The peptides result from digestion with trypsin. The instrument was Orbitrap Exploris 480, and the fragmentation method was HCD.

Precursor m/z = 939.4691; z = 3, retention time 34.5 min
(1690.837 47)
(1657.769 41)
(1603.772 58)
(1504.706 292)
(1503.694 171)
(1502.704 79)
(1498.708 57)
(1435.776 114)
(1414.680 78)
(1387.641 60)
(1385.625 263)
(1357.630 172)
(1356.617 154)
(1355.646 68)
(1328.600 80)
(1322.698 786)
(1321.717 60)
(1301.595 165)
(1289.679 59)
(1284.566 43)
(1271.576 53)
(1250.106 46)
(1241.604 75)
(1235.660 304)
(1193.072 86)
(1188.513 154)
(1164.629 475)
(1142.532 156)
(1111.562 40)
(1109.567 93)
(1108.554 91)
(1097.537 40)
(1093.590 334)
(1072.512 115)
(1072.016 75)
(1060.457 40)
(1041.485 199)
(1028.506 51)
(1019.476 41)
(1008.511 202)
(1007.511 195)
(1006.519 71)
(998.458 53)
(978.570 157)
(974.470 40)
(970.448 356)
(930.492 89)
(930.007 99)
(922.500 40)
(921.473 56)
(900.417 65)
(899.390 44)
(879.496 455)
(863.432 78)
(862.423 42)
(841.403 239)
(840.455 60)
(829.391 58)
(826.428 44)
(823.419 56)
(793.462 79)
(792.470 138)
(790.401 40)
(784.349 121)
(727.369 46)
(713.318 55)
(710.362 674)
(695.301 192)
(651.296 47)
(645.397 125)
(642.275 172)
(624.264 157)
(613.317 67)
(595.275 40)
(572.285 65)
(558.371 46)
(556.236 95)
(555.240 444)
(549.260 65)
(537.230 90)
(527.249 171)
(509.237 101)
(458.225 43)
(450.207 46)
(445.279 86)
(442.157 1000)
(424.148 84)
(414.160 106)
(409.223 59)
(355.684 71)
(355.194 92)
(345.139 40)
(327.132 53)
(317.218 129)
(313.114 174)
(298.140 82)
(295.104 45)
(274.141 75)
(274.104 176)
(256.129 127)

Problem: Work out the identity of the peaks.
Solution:
y3	317.22
y4	445.28
y5	558.37
y6	645.40
y7	792.47
y8	879.50
y9	978.57
y10	1093.59
y11	1164.63
y12	1235.66
y13	1322.70
y14	1435.78
b9	1108.55
b16^2+	862.42
y17-H2O	1690.84
b23-H2O^2+	1241.60
int(SGE)	274.10
int(SAAD)	345.14
b9 13C	1109.57

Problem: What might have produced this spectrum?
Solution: M(+15.99)AWKFSRQGSGEISAADVSFSLQGIK 0.99